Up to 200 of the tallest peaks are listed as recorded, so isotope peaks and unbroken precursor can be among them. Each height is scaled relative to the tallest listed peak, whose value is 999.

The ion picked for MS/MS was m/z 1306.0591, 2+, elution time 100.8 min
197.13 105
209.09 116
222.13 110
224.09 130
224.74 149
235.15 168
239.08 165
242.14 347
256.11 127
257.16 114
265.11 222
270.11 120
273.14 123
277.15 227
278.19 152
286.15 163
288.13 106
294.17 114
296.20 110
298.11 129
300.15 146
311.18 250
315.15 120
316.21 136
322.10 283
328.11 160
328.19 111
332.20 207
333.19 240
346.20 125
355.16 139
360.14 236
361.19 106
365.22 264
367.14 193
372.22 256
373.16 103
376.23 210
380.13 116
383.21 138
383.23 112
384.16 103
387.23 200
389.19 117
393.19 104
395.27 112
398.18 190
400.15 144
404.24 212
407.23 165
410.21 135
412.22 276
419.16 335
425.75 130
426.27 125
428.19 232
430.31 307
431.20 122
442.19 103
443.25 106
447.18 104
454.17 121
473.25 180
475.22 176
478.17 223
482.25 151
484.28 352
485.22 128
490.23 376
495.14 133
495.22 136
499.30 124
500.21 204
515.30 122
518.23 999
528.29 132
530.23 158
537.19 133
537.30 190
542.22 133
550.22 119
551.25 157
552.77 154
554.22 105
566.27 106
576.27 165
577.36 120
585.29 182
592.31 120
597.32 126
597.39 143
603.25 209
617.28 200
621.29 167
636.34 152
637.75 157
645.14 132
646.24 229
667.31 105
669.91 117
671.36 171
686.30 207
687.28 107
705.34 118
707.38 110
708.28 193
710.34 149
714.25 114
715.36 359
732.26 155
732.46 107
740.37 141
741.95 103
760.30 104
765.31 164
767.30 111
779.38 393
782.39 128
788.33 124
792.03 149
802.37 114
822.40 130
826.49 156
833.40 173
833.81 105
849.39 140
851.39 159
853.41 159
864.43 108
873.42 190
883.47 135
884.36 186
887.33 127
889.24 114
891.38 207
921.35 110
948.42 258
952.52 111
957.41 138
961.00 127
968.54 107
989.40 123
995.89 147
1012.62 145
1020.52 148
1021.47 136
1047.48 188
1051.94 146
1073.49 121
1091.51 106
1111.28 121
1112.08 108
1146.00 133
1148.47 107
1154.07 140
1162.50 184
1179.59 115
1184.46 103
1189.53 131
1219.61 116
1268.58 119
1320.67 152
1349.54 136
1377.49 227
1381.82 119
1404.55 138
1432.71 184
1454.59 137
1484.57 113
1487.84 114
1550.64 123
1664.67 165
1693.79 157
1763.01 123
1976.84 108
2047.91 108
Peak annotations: 833.40 -> y6, 948.42 -> y7 +D, 1550.64 -> y12, 322.10 -> b2 +[Carbamyl]-DY, 419.16 -> b3 +P, 518.23 -> b4 +V, 617.28 -> b5 +V, 1976.84 -> y16-H2O, 989.40 -> y16-NH3^2, 500.21 -> b4-H2O, 686.30 -> b6-H2O, 490.23 -> a4
Assignment: [Carbamyl]-DYPVVSIEDPFDQDDWDAWQK (tentative)
Neutral mass: 2610.104 Da

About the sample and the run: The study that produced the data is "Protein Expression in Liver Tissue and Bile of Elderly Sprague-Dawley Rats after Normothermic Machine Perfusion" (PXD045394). The sample under study is from Rattus norvegicus. Recorded for this sample: strain: Sprague-Dawley; material: liver tissue. Digest: trypsin. Acquisition instrument: impact II.